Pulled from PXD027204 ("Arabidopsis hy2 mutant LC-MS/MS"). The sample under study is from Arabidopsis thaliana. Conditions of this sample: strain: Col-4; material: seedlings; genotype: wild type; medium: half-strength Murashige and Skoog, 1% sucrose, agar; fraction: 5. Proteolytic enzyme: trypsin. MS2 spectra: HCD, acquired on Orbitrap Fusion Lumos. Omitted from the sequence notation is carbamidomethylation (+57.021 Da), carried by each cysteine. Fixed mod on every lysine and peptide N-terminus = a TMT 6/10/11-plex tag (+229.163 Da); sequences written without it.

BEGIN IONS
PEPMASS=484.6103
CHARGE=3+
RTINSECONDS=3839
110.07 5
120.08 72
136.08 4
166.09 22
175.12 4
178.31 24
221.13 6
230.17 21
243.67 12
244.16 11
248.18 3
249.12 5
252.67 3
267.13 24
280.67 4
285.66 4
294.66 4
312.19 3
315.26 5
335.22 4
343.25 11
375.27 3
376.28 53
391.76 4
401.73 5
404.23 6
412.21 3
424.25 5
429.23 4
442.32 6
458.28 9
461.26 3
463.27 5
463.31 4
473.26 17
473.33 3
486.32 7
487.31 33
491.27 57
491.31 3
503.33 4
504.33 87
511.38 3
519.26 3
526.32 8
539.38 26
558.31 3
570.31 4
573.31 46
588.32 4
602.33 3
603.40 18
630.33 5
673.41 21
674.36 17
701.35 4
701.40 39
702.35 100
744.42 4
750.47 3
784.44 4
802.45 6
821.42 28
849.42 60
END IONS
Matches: {"LDDEFVQK": "99%"}
PTMs: only the fixed ones | Elemental formula: C60[13C]8H108N12[15N]2O20 | Matched intensity: 60% | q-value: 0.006 | Precursor neutral mass: 1450.809 Da | Order taken from the database: none
Explained peaks: y1 (376.28) | y2 (504.33) | y2^2+ (252.67) | y3 (603.40) | y4 (750.47) | b1 (343.25) | b2 (458.28) | b3 (573.31) | b4 (702.35) | b5 (849.42) | y2-H2O (486.32) | y2-NH3 (487.31) | y2-NH3^2+ (244.16) | a1 (315.26) | a4 (674.36) | a5 (821.42) | Imm-F (120.08) | cleaved tag (230.17)